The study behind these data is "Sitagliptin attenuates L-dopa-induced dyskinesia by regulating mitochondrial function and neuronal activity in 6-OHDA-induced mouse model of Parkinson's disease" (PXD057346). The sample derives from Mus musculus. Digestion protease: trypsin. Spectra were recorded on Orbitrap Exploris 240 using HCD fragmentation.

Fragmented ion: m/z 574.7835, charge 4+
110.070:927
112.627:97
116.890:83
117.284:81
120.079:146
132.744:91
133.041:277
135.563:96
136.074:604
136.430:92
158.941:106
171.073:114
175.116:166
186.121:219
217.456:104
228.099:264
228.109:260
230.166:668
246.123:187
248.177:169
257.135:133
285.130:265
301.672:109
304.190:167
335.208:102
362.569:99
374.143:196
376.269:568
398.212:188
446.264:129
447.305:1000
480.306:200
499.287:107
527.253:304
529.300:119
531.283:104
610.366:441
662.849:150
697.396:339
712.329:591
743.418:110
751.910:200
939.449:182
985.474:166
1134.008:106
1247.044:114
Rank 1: HFIEQGINVC[+57.0215]LC[+57.0215]QSYAK[+229.1629] (prob. 99%)
Mods: carbamidomethylation on C10, carbamidomethylation on C12 and a TMT 6/10/11-plex tag on K17; Monoisotopic mass: 2295.1343 Da; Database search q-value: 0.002; Protein: Aspartate aminotransferase, mitochondrial (Got2, P05202); Protein positions: 263-279; Order not shown by the fragments: H1-F2, Q5-G6, I7-N8, V9-L11, C12-Q13
Explained peaks: 447.305 -> y2 | 110.070 -> Imm-H | 230.166 -> tag ion | 136.074 -> Imm-Y | 712.329 -> b6 | 376.269 -> y1 | 610.366 -> y3 | 697.396 -> y4 | 527.253 -> b4 | 133.041 -> Imm-C(cam) | 285.130 -> b2 | 374.143 -> internal NVC[+57.0215] | 398.212 -> b3 | 939.449 -> b8 | 985.474 -> y6 | 120.079 -> Imm-F | 257.135 -> a2